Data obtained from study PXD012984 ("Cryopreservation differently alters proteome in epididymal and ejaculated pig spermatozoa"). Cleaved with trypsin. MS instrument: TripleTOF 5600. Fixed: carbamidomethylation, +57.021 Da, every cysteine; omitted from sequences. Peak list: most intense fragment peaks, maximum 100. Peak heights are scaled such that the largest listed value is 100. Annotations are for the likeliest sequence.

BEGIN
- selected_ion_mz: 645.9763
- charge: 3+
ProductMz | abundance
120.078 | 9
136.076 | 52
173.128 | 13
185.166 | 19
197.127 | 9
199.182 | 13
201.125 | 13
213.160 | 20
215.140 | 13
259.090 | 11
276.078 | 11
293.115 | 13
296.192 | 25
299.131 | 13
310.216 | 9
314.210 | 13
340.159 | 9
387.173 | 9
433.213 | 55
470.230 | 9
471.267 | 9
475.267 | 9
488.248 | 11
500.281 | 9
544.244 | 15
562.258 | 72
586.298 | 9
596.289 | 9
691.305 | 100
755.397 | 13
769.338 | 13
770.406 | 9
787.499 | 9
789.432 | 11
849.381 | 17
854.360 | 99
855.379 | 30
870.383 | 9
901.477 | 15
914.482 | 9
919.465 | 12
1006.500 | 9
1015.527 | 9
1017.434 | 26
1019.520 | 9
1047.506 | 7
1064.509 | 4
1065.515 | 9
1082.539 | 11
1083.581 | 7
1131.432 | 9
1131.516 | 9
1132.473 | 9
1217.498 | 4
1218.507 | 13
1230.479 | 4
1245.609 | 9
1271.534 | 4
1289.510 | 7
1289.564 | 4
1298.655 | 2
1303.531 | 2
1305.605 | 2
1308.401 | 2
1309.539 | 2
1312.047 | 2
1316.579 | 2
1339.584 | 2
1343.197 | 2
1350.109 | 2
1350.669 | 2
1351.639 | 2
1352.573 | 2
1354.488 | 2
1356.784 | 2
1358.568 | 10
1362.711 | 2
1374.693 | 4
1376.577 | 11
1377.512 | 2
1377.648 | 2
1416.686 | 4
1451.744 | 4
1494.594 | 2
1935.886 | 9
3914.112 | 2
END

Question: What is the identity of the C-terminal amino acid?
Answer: R = arginine.

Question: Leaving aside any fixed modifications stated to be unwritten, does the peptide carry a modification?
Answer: Negative.

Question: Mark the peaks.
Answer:
* 691.305 = y(6)
* 854.360 = y(7)
* 562.258 = y(5)
* 433.213 = y(4)
* 136.076 = immonium Y
* 1017.434 = y(8)
* 296.192 = b(3)-H2O
* 213.160 = b(2)
* 185.166 = a(2)
* 544.244 = y(5)-H2O
* 901.477 = b(9)-H2O
* 201.125 = int(TV)
* 215.140 = int(IT)
* 293.115 = int(YE)
* 1218.507 = y(10)
* 173.128 = int(TV-CO)
* 314.210 = b(3)
* 1376.577 = y(12)
* 1082.539 = b(10)
* 1358.568 = y(12)-H2O
* 120.078 = immonium F
* 197.127 = int(IT-H2O)
* 1065.515 = b(10)-NH3
* 1245.609 = b(11)
* 1289.564 = y(11)
* 1271.534 = y(11)-H2O

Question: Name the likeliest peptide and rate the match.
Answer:
1. VITVFSASNYYEEGSNR, probability 0.99

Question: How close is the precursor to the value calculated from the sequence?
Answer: The deviation from the calculated m/z of 645.9743 is +3.1 ppm.

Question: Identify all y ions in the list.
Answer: y4, y5, y6, y7, y8, y10, y11 and y12.